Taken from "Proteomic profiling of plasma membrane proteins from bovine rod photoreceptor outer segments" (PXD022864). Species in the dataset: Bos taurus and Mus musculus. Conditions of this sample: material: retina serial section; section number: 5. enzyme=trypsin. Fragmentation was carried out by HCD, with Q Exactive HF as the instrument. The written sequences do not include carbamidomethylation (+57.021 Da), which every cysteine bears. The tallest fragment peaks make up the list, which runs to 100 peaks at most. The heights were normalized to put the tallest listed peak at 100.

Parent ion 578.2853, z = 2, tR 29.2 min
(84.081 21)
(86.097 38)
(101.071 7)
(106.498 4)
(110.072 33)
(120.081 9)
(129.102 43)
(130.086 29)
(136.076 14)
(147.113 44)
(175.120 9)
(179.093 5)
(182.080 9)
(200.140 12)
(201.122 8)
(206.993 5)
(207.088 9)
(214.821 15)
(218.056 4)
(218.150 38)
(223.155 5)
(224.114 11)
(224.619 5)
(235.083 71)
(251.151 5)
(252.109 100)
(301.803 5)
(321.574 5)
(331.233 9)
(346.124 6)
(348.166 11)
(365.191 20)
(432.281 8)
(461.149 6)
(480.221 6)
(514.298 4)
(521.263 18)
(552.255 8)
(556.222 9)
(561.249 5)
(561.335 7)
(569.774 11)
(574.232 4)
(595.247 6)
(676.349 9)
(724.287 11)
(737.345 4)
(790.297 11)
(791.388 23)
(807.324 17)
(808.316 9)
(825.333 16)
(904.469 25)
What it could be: {"NHLDDETLAK": "very high, 99%"}
Modifications: none | Elemental formula: C48H78N14O19 | Monoisotopic mass: 1154.5568 Da | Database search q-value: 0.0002 | Measured neutral mass: 1154.556 Da
Matched peaks: 84.081 -> imm(K-NH3), 86.097 -> imm(L/I), 110.072 -> imm(H), 129.102 -> y1-H2O, 130.086 -> y1-NH3, 147.113 -> y1, 200.140 -> y2-H2O, 201.122 -> y2-NH3, 218.150 -> y2, 223.155 -> int HL-CO, 224.114 -> a2, 235.083 -> b2-NH3, 251.151 -> int HL, 252.109 -> b2, 331.233 -> y3, 346.124 -> int DET, 348.166 -> b3-NH3, 365.191 -> b3, 432.281 -> y4, 461.149 -> int DDET, 480.221 -> b4, 521.263 -> y9++, 569.774 -> precursor-NH3++, 595.247 -> b5, 676.349 -> y6, 724.287 -> b6, 791.388 -> y7, 807.324 -> b7-H2O, 808.316 -> b7-NH3, 825.333 -> b7, 904.469 -> y8